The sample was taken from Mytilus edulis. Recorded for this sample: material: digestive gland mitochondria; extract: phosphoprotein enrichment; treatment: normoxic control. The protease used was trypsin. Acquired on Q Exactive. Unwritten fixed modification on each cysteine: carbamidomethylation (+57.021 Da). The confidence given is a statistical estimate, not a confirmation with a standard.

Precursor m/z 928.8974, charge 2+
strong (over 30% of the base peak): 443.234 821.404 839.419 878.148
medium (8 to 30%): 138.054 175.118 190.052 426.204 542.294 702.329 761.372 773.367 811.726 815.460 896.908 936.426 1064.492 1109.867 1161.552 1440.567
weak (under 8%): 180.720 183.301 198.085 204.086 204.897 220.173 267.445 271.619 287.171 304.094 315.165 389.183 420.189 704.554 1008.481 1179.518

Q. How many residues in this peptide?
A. 17 amino acid residues.

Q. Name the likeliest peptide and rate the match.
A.
1. ASGVTDM[+15.9949]DQYACVPGNR - 0.99

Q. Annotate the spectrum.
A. 175.118 -> y1, 198.085 -> b3-H2O, 287.171 -> a4, 315.165 -> b4, 426.204 -> y4-NH3, 443.234 -> y4, 542.294 -> y5, 702.329 -> y6, 773.367 -> y7, 936.426 -> y8, 1064.492 -> y9, 1179.518 -> y10

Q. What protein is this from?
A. Hydroxysteroid dehydrogenase-like protein 2 (MEDL_53305, A0A8S3U654), residues 266 to 282.

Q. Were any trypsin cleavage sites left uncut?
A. The peptide contains none.

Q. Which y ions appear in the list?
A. y1, y4, y5, y6, y7, y8, y9 and y10.